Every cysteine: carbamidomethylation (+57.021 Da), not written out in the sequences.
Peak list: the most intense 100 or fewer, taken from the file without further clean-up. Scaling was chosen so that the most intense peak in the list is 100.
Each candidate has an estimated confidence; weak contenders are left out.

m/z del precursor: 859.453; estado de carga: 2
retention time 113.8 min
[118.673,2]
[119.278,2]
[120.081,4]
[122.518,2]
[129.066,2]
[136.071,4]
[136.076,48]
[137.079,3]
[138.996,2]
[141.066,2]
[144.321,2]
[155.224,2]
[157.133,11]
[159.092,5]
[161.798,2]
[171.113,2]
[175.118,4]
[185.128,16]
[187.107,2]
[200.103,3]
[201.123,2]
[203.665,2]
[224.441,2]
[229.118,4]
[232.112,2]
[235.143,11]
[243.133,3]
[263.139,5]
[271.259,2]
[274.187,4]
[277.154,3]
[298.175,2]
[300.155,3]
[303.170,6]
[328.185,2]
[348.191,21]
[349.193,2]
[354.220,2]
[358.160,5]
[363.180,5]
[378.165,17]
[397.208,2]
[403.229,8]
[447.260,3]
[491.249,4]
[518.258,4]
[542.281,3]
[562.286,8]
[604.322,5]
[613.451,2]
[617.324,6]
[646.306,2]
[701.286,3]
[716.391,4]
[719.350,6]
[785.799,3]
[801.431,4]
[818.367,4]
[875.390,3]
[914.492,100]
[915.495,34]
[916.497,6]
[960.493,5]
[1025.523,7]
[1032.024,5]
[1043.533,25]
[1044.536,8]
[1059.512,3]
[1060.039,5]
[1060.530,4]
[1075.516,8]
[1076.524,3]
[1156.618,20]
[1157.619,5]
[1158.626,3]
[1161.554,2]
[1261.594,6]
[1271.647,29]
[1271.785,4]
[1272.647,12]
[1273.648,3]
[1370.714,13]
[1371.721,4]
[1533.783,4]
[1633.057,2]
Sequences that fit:
1) ALYVDLEPTVVDEVR (prob. 99%)
Monoisotopic mass: 1716.8934 Da | Bonds covered: 12 of 14 | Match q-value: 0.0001 | Protein match: Tubulin alpha chain (tuba5, A0A671U7Z7) | Protein positions: 66-80 | Taxon: Sparus aurata | Measured neutral mass: 1716.891 Da | Order not fixed by the main ion series: A1-L2, P8-T9
Marked peaks: 136.076 [imm Y], 137.079 [imm Y isotope], 157.133 [a2], 175.118 [y1], 185.128 [b2], 201.123 [internal TV], 229.118 [internal DL], 235.143 [internal YV-CO], 243.133 [internal LE], 263.139 [internal YV], 274.187 [y2], 277.154 [internal LY], 298.175 [internal PTV], 328.185 [internal VDL], 348.191 [b3], 349.193 [b3 isotope], 358.160 [internal DLE], 378.165 [internal YVD], 403.229 [y3], 447.260 [b4], 491.249 [internal LYVD], 518.258 [y4], 562.286 [b5], 617.324 [y5], 716.391 [y6], 914.492 [y8], 915.495 [y8 isotope], 916.497 [y8 2nd isotope], 1025.523 [y9-H2O], 1043.533 [y9], 1044.536 [y9 isotope], 1156.618 [y10], 1157.619 [y10 isotope], 1158.626 [y10 2nd isotope], 1271.647 [y11], 1272.647 [y11 isotope], 1273.648 [y11 2nd isotope], 1370.714 [y12], 1371.721 [y12 isotope], 1533.783 [y13]

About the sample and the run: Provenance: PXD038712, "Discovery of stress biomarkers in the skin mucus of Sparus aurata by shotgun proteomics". The sample is from Sparus aurata. Sample details: material: skin mucus; treatment: hypoxia. Peptides were produced with trypsin as the protease. Data were collected on Q Exactive.